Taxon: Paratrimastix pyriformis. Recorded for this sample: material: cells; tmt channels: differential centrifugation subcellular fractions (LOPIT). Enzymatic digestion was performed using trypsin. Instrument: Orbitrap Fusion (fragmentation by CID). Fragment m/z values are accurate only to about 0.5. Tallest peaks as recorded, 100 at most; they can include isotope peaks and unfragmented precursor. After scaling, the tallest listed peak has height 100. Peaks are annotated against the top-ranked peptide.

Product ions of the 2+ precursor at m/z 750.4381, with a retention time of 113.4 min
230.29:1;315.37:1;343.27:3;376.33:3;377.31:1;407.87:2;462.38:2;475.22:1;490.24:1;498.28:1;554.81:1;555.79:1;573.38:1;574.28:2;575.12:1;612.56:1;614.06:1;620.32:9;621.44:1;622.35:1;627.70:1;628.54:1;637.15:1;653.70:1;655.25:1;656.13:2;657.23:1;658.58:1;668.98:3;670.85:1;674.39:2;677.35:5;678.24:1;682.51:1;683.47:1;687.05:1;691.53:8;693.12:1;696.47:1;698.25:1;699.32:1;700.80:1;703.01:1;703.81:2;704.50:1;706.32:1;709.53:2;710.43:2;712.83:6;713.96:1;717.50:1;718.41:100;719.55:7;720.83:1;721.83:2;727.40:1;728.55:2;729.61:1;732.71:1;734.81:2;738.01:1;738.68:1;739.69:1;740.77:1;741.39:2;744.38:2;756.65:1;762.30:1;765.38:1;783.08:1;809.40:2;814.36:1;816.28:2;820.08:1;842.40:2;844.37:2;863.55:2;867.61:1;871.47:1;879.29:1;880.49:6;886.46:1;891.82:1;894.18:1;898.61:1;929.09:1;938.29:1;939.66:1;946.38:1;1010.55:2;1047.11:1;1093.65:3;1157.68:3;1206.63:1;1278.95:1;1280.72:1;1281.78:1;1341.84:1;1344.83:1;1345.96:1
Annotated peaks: {"376.33": "y1 +K(+229.16)", "620.32": "y3 +PF", "691.53": "y4 +A", "1010.55": "y7 +M(+15.99)TA", "1157.68": "y8 +F", "343.27": "b1 +(+229.16)-I", "809.40": "b5", "880.49": "b6 +A", "744.38": "y5-H2O", "462.38": "a2", "710.43": "a4", "741.39": "prec-H2O^2", "377.31": "y1+i", "621.44": "y3+i"}
First choice: (+229.16)-IFM(+15.99)TAAPFK(+229.16) (0.99)
PTMs: a TMT 6/10/11-plex tag on the N-terminus, oxidation on M3 and a TMT 6/10/11-plex tag on K9 | Monoisotopic mass: 1498.8624 Da | Explained intensity: 18% | Precursor neutral mass: 1498.862 Da | Residues the ladder does not order: M3-A5, P7-F8